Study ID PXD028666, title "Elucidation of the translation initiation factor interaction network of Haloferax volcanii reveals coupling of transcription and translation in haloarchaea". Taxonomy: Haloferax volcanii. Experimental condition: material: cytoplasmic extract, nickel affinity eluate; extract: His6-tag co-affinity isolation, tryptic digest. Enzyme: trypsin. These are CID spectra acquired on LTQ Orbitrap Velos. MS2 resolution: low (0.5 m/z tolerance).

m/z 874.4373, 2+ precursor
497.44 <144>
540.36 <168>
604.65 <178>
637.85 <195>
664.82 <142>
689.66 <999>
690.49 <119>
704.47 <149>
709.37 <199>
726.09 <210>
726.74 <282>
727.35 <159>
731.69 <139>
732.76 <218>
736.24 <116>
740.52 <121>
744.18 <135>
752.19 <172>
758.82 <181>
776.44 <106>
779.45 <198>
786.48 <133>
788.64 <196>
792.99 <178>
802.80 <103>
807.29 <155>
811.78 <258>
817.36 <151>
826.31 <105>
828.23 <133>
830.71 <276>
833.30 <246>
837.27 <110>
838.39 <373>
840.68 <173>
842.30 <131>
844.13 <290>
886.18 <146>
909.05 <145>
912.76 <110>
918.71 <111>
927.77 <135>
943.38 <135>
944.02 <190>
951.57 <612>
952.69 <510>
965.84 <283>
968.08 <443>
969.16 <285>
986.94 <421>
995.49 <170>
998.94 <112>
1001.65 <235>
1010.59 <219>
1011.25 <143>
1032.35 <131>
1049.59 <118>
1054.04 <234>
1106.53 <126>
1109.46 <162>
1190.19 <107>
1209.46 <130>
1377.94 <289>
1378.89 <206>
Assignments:
540.36 y4
951.57 y8
1377.94 y12
689.66 y12^2+
788.64 y14^2+
965.84 b10
1378.89 y12 iso1
First choice: GDVVPSEIPAKDAYMR - 0.90
Formula: C76H122N20O25S
Precursor error: -0.6 ppm
Explained intensity: 21%
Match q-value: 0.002
Measured neutral mass: 1746.860 Da
Stretches of unproven order: G1-D2, P5-I8, P9-A10, K11-D12, A13-R16